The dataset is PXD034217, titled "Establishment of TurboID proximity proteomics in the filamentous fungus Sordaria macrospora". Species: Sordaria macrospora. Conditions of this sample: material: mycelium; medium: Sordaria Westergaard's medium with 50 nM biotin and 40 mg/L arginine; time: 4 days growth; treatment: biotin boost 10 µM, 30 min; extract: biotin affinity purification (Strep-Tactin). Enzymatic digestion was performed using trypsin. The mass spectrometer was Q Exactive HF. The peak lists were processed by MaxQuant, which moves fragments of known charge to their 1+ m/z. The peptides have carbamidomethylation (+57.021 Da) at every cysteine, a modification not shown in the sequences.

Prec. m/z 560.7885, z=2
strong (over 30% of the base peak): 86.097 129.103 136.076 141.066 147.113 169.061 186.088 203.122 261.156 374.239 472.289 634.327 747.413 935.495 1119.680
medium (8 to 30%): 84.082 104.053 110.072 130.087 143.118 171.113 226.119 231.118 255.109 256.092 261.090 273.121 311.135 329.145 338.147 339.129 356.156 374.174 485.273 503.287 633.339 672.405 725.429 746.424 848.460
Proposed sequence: ANSTIMQ[Deamidated]LNK 98%
Mods: deamidation on Q7
Molecular formula: C46H81N13O17S
Error: +2.7 ppm
Share of listed intensity explained: 61%
Cleavages seen: 8 of 9
Source protein: Pyruvate carboxylase (SMACR_05967, A0A8S8ZUM7)
Organism: Sordaria macrospora
Observed mass: 1119.562 Da
Order not shown by the fragments: A1-N2
Identified fragments: 84.082 is Imm-K-NH3 | 86.097 is Imm-L/I | 104.053 is Imm-M | 129.103 is y1-H2O | 130.087 is y1-NH3 | 147.113 is y1 | 169.061 is b2-NH3 | 186.088 is b2 | 255.109 is b3-H2O | 256.092 is b3-NH3 | 261.090 is int. MQ[Deamidated] | 261.156 is y2 | 273.121 is b3 | 356.156 is b4-H2O | 374.174 is b4 | 374.239 is y3 | 485.273 is y4-H2O | 503.287 is y4 | 634.327 is y5 | 747.413 is y6 | 848.460 is y7 | 935.495 is y8